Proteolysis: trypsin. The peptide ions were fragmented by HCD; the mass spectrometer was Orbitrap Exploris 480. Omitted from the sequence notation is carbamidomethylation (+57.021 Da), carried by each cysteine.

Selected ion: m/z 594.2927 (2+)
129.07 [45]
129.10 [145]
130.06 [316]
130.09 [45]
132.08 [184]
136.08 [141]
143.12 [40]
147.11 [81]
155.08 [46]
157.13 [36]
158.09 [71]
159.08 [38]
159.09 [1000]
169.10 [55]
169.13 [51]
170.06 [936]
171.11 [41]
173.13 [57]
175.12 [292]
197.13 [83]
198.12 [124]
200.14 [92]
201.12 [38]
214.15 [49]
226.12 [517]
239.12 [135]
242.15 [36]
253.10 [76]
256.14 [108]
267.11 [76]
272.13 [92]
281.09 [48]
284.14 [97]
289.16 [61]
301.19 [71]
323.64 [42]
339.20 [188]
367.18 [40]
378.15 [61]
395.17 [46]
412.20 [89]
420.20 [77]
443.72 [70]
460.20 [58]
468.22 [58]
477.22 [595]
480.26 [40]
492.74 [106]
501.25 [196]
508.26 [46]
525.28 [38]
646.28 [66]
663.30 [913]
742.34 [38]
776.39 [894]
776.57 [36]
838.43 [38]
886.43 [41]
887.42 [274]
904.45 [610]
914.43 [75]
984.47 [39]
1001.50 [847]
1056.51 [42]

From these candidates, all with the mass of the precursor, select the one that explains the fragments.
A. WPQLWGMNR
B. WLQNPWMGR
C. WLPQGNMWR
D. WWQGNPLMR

Choose A, WPQLWGMNR.

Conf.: 99%
Annotation:
| m/z | ion |
|---|---|
| 158.09 | y1-NH3 |
| 159.09 | imm. W |
| 175.12 | y1 |
| 198.12 | internal PQ-CO |
| 214.15 | internal QL-CO |
| 226.12 | internal PQ |
| 239.12 | y4²⁺ |
| 242.15 | internal QL |
| 256.14 | a2 |
| 272.13 | y2-NH3 |
| 284.14 | b2 |
| 289.16 | y2 |
| 323.64 | y5-NH3²⁺ |
| 339.20 | internal PQL |
| 395.17 | b3-NH3 |
| 412.20 | b3 |
| 420.20 | y3 |
| 460.20 | y4-NH3 |
| 477.22 | y4 |
| 492.74 | y8-NH3²⁺ |
| 501.25 | y8²⁺ |
| 508.26 | b4-NH3 |
| 525.28 | b4 |
| 646.28 | y5-NH3 |
| 663.30 | y5 |
| 776.39 | y6 |
| 887.42 | y7-NH3 |
| 904.45 | y7 |
| 984.47 | y8-NH3 |
| 1001.50 | y8 |